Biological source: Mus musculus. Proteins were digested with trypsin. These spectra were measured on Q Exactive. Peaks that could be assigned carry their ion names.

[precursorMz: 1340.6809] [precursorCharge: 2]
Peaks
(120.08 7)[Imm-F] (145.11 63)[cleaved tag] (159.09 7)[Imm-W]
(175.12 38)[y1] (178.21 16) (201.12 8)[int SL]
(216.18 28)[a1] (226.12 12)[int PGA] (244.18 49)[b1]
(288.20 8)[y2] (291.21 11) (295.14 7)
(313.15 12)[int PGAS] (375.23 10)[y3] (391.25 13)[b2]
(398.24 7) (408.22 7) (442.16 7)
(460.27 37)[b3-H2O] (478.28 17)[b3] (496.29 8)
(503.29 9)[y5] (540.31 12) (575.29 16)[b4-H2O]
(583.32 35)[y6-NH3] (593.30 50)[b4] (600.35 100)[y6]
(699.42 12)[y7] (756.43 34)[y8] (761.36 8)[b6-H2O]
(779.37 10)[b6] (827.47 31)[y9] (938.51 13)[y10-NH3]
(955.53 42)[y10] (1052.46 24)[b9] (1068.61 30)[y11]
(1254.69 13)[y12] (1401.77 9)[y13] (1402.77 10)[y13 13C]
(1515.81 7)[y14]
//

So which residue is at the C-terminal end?
Arginine [R].

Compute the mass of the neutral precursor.
2679.347 Da, which is the difference m/z − 1.00728 multiplied by 2.

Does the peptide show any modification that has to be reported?
Yes. Reportable: an iTRAQ 4-plex tag on the N-terminus and deamidation on N4.

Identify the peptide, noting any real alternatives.
(+144.10)-VFSN(+0.98)GEGTDINFWIQAGVPGASLR
Assignment confidence: 99%
Competing matches: nothing close

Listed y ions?
y1, y2, y3, y5, y6, y7, y8, y9, y10, y11, y12, y13 and y14.

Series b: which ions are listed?
b1, b2, b3, b4, b6 and b9.